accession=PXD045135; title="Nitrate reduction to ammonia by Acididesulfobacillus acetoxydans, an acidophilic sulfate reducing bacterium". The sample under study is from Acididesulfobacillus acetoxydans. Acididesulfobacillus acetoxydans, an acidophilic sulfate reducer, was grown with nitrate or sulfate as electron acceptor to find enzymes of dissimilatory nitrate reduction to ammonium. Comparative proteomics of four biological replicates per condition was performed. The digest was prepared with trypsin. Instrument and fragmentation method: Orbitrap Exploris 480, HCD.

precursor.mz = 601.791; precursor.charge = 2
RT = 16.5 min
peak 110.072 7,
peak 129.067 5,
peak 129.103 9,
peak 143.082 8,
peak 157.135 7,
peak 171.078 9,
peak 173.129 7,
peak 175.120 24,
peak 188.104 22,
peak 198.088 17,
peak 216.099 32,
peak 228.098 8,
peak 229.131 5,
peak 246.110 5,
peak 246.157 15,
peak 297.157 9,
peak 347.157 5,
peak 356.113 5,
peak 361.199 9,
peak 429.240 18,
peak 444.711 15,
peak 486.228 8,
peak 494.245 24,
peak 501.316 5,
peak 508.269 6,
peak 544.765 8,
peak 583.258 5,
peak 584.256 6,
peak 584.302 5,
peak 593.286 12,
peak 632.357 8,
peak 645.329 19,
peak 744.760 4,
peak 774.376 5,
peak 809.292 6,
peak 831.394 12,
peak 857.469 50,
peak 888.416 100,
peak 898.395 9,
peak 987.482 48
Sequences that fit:
* NTVGGEHFWR: 0.99
PTMs: none; Chemical formula: C54H75N17O15; Monoisotopic mass: 1201.5629 Da; Share of listed intensity explained: 61%; Cleavages seen: 9 of 9; Protein match: Bacterial extracellular solute-binding protein, family 5, conserved site (DEACI_0594, A0A8S0W1U8); Location: 213-222; Order taken from the database: none
Assignments: immonium H 110.07, y1 175.12, a2 188.10, b2-H2O 198.09, b2 216.10, b3-H2O 297.16, y2 361.20, y7++ 444.71, y8++ 494.25, y3 508.27, y9++ 544.77, y4 645.33, y5 774.38, y6 831.39, y7 888.42, y8 987.48